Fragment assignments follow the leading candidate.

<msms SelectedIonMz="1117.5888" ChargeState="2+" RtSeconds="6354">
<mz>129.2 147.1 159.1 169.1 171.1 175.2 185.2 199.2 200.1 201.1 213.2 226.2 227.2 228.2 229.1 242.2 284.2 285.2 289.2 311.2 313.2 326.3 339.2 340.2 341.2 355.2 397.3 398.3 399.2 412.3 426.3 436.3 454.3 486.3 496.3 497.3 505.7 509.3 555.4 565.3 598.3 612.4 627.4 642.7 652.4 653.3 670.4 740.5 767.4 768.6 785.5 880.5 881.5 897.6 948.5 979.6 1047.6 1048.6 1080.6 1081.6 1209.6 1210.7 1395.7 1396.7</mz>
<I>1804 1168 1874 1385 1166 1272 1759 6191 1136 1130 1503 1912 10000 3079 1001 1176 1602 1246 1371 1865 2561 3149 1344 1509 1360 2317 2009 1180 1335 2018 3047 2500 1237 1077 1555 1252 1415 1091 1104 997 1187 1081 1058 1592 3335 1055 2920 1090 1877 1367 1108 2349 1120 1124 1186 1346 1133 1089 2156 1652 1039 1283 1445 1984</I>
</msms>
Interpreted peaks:
147.1  y1 +K
289.2  y3 +AA
565.3  y5 +EF
652.4  y6 +S
767.4  y7 +D
880.5  y8 +L
979.6  y9 +V
1080.6  y10 +T
1209.6  y11 +E
1395.7  y12 +W
227.2  b2 +IL
326.3  b3 +V
397.3  b4 +A
454.3  b5 +G
740.5  b9
129.2  y1-H2O
199.2  a2
426.3  a5
436.3  y4 or b5-H2O
159.1  imm. W
653.3  y6 M+1
881.5  y8 M+1
1081.6  y10 M+1
First choice: ILVAGAGTGVWETVLDSEFAAK (confidence 0.99)
Mods: none | Elemental formula: C102H160N24O32 | Precursor error: -0.0 ppm | Matched intensity: 47% | Backbone bonds with an ion: 15 of 21 | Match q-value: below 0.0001 | Species: Mycolicibacterium smegmatis | Measured neutral mass: 2233.163 Da

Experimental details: The sample comes from Mycolicibacterium smegmatis. Sample details: material: whole cells; medium: Middlebrook 7H9; time: mid-exponential phase (OD600 0.8); genotype: wild type. Peptides were produced with trypsin as the protease. The peptides were measured on Orbitrap Fusion. Fragment tolerance: 0.5 m/z.